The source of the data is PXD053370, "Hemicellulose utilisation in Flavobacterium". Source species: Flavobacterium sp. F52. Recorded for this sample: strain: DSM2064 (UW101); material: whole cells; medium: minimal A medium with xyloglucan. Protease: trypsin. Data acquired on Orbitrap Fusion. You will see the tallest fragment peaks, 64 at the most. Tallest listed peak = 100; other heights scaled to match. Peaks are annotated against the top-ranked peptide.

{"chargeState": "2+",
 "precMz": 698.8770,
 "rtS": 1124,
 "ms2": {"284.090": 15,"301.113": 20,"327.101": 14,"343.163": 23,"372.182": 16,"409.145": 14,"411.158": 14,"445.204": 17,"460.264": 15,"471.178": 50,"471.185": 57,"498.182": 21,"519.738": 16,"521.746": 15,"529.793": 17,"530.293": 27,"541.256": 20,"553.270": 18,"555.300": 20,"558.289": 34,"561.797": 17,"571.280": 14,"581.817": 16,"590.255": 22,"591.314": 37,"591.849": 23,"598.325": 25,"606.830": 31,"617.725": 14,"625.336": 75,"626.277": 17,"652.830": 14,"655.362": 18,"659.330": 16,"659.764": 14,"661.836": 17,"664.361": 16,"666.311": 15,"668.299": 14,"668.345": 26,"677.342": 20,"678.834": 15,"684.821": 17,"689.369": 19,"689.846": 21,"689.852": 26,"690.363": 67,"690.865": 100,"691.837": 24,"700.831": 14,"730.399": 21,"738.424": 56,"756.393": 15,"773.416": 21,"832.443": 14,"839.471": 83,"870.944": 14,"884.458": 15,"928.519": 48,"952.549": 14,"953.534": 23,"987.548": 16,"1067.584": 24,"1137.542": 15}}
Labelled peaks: y5 at 625.336, y6 +L at 738.424, y7 +T at 839.471, y8 +I at 952.549, y9 +D at 1067.584, y10++ +N at 591.314, y11++ +K at 655.362, b4 at 445.204, b5 +I at 558.289, b6 +T at 659.330, b5-NH3 at 541.256, a5 at 530.293, precursor-NH3++ at 690.363, int(NDI) at 343.163, precursor-NH3++ 13C at 690.865
Candidate: SKNDITLAEIHR
Match probability: 0.99
Elemental formula: C59H101N19O20
Theoretical neutral mass: 1395.7470 Da
Mass error: -5.4 ppm
Matched intensity: 39%
Bonds covered: 7 of 11
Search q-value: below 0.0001
Neutral mass: 1395.739 Da
Order taken from the database: A8-R12